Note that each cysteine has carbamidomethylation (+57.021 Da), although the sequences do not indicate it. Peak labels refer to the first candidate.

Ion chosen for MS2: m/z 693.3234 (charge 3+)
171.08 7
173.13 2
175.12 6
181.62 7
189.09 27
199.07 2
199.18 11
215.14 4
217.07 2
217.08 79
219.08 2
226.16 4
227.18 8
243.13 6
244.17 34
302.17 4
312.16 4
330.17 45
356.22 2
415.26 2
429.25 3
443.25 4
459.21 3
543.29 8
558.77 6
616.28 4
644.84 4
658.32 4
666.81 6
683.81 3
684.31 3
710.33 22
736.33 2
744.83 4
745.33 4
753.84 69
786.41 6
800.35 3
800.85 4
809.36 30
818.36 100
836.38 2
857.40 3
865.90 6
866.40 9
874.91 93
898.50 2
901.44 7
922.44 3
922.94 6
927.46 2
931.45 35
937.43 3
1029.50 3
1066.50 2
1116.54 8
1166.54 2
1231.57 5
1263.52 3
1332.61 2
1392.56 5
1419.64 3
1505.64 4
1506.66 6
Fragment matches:
y2 +PK: 244.17
y4 +GQ: 429.25
y5 +N: 543.29
y6 +D: 658.32
y7 +K: 786.41
y8 +D: 901.44
y9 +Q: 1029.50
y10 +S: 1116.54
y10++: 558.77
y11 +D: 1231.57
y11++: 616.28
y12 +T: 1332.61
y12++: 666.81
y13 +S: 1419.64
y13++: 710.33
y14 +S: 1506.66
y14++: 753.84
y15++ +E: 818.36
y16++ +I: 874.91
y17++ +I: 931.45
b2 +SE: 217.08
b3 +I: 330.17
b4 +I: 443.25
y2-H2O: 226.16
y14-H2O++: 744.83
y14-NH3++: 745.33
y15-H2O++: 809.36
y16-H2O++: 865.90
y16-NH3++: 866.40
y17-H2O++: 922.44
y17-NH3++: 922.94
b2-H2O: 199.07
b3-H2O: 312.16
a2: 189.09
a3: 302.17
a4: 415.26
int(II-CO): 199.18
int(EI-CO): 215.14
int(II): 227.18
int(EI): 243.13
int(EII): 356.22
Best match: SEIIESSTDSQDKDNGQPK
Conf.: secure
Modifications: none
Error: +1.7 ppm
Precursor neutral mass: 2076.948 Da
Order taken from the database: S1-E2, G16-Q17, P18-K19

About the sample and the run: The analysed material came from Cricetulus griseus. Sample details: strain: CHO-K1GS (non-antibody producing); material: cell pellet; medium: CD FortiCHO with 4 mM L-glutamine; treatment: cycloheximide before harvest; dose: 100 µg/ml for 5 min; time: 96 h (exponential phase). Protein cleavage by trypsin. Mass spectrometer Orbitrap Eclipse, fragmentation HCD.